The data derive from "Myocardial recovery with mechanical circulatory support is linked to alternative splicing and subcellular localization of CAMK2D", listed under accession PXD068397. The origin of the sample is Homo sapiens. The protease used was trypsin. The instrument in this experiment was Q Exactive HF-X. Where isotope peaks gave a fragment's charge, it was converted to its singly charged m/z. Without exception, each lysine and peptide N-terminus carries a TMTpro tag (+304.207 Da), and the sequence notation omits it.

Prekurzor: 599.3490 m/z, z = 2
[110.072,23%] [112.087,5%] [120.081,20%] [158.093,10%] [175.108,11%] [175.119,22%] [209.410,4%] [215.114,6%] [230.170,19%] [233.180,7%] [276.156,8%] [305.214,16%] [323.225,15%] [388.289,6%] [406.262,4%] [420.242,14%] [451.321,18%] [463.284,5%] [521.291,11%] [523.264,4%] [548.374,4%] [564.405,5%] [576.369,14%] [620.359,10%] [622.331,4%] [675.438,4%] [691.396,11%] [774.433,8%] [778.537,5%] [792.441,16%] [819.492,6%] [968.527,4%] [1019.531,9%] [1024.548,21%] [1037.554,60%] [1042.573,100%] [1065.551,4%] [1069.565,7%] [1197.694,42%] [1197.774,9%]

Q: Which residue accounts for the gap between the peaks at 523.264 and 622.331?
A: The spacing comes out at 99.067. That corresponds to valine (V), residue mass 99.068.

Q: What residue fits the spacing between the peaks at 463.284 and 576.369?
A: Spacing 113.085 -> leucine or isoleucine (L/I), residue mass 113.084.

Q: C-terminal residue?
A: R = arginine.

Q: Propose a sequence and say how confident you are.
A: TGIVSGFGR, 0.99

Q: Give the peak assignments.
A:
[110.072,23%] [n/a] [112.087,5%] [imm. R-NH3] [120.081,20%] [imm. F] [158.093,10%] [y1-NH3+] [175.108,11%] [n/a] [175.119,22%] [y1+] [209.410,4%] [n/a] [215.114,6%] [y2-NH3+] [230.170,19%] [n/a] [233.180,7%] [n/a] [276.156,8%] [n/a] [305.214,16%] [whole tag] [323.225,15%] [n/a] [388.289,6%] [n/a] [406.262,4%] [b1+] [420.242,14%] [n/a] [451.321,18%] [n/a] [463.284,5%] [b2+] [521.291,11%] [n/a] [523.264,4%] [y5+] [548.374,4%] [a3+] [564.405,5%] [n/a] [576.369,14%] [b3+] [620.359,10%] [n/a] [622.331,4%] [y6+] [675.438,4%] [b4+] [691.396,11%] [n/a] [774.433,8%] [y8-H2O+] [778.537,5%] [n/a] [792.441,16%] [y8+] [819.492,6%] [b6+] [968.527,4%] [n/a] [1019.531,9%] [n/a] [1024.548,21%] [n/a] [1037.554,60%] [n/a] [1042.573,100%] [n/a] [1065.551,4%] [n/a] [1069.565,7%] [n/a] [1197.694,42%] [precursor+] [1197.774,9%] [n/a]

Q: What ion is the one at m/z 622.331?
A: m/z 622.331 corresponds to y6+, i.e. the last 6 residues (VSGFGR), charge 1+.

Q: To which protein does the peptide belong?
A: Coagulation factor X (F10, P00742), residues 358 to 366.